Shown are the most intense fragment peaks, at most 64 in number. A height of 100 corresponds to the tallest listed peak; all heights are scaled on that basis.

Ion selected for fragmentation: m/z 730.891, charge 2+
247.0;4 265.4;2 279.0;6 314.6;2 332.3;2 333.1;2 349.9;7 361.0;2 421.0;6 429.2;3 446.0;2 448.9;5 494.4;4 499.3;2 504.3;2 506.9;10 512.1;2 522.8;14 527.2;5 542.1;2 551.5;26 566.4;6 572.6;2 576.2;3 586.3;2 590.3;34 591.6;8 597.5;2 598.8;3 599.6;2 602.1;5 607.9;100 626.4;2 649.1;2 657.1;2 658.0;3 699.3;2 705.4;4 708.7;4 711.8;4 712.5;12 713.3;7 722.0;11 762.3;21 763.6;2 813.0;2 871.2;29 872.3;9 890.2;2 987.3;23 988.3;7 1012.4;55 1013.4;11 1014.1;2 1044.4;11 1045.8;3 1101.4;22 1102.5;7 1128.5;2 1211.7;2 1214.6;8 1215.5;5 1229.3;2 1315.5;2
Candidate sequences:
  FVIGGPKGDSGLTGR, 90%
Modified residues: none | Elemental formula: C64H105N19O20 | Cleavages seen: 8 of 14 | From protein: S-adenosylmethionine synthase (metK, A0A2T5IKM0) | Protein's organism: Trichococcus patagoniensis | Precursor neutral mass: 1459.767 Da | Residues the ladder does not order: F1-V2, G8-D9, S10-L12, T13-R15
Marked peaks: y13²⁺ 607.9, y6 590.3, b9 871.2, y12²⁺ 551.5, y10 987.3, y12 1101.4, y8 762.3, y11²⁺ 522.8, precursor-H2O²⁺ 722.0, y11 1044.4, y13 1214.6, y10 isotope 988.3, y12 isotope 1102.5, y13 isotope 1215.5, b2 247.0, y4-NH3 429.2, b7 699.3, y9 890.2, b12 1128.5

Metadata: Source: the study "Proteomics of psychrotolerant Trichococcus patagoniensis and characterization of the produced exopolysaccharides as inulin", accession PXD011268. Species: Trichococcus patagoniensis. The sample: strain: DSM 18806T; material: cells; treatment: growth at 0 °C; extract: French press lysate, in-gel tryptic digest; fraction: gel slice b. The protease used was trypsin. Data were collected with CID fragmentation on LTQ Orbitrap. Fragment m/z values are accurate only to about 0.5.